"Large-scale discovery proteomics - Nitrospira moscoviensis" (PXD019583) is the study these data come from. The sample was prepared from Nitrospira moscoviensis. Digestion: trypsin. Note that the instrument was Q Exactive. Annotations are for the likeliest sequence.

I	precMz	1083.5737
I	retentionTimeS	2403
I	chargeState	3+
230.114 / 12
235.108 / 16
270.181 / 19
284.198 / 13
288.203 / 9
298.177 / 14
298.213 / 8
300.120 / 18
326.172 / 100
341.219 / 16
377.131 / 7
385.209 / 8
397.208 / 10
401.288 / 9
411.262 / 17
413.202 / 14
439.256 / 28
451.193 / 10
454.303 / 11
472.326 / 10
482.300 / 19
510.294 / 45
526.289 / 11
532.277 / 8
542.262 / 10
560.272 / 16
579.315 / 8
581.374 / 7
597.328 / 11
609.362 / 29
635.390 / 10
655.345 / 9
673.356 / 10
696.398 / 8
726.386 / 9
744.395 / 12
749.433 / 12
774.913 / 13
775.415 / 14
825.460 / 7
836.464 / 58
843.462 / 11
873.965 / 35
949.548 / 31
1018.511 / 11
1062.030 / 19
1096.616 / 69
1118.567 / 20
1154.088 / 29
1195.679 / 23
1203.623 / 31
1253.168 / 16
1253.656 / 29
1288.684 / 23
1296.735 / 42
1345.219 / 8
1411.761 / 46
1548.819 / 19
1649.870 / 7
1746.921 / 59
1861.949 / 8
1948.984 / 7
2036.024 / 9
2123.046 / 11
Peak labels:
| m/z | ion |
|---|---|
| 326.172 | int. PDL |
| 1096.616 | y_9 |
| 1746.921 | y_15 |
| 836.464 | y_7 |
| 1411.761 | y_12 |
| 510.294 | int. PDLLA |
| 1296.735 | y_11 |
| 873.965 | y_15²⁺ |
| 1203.623 | y_22²⁺ |
| 949.548 | y_8 |
| 1154.088 | y_21²⁺ |
| 609.362 | int. PDLLAV |
| 439.256 | int. PDLL |
| 1288.684 | y_24²⁺ |
| 1195.679 | y_10 |
| 1118.567 | y_20²⁺ |
| 1062.030 | y_19²⁺ |
| 1548.819 | y_13 |
| 270.181 | int. AVV |
| 300.120 | int. SPD |
| 235.108 | b_2 |
| 341.219 | int. AVVA |
| 560.272 | b_5 |
| 413.202 | int. SPDL |
| 775.415 | y_13²⁺ 13C |
| 774.913 | y_13²⁺ |
| 284.198 | int. LAV |
| 749.433 | y_6 |
| 744.395 | b_7 |
| 2123.046 | y_19 |
| 843.462 | b_8 |
| 1018.511 | y_18²⁺ |
| 673.356 | b_6 |
| 542.262 | b_5-H2O |
| 472.326 | y_4 |
| 635.390 | y_5 |
| 451.193 | int. DPTH |
| 401.288 | y_3 |
| 288.203 | y_2 |
| 726.386 | b_7-H2O |
| 2036.024 | y_18 |
| 655.345 | b_6-H2O |
| 1861.949 | y_16 |
| 1345.219 | y_25²⁺ |
| 532.277 | a_5 |
| 298.213 | int. LLA |
| 1649.870 | y_14 |
| 377.131 | int. SSSD |
| 1948.984 | y_17 |
| 825.460 | b_8-H2O |
Proposed sequence: FSPDLLAVVALSSSDPTHDTVFISNYALLR (99%)
Elemental formula: C148H230N36O46
Calculated mass: 3247.6765 Da
Bond coverage: 25 of 29
Source protein: Multidrug efflux system protein (NITMOv2_0025, A0A0K2G6J6)
Protein positions: 133-162
Observed mass: 3247.699 Da
Residues the ladder does not order: F1-S2, P3-L5, L29-R30